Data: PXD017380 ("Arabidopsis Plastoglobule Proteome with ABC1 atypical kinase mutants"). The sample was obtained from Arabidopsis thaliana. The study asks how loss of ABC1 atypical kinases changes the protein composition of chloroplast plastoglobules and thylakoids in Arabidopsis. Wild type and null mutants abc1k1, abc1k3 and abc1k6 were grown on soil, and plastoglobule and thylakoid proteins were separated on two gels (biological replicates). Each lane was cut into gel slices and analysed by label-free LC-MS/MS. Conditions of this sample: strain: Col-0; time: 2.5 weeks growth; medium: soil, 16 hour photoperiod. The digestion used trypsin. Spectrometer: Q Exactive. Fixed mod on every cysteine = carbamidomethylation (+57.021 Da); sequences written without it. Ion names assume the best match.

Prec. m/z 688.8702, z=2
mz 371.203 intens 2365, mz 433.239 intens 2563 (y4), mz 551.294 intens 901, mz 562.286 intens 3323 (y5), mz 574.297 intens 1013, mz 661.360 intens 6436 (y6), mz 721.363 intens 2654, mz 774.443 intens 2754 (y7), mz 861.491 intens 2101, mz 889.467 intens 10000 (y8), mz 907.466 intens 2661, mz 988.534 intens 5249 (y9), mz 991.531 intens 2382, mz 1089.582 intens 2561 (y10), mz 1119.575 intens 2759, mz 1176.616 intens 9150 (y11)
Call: SLSTVDIVEAQSK
P(correct): 0.99
Runners-up: none in contention
PTMs: none
Calculated mass: 1375.7195 Da
Precursor mass error: +4.6 ppm
Bond coverage: 8 of 12
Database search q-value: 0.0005
Precursor neutral mass: 1375.726 Da
Termini: one end was not made by the enzyme
Residues the ladder does not order: S1-L2, A10-K13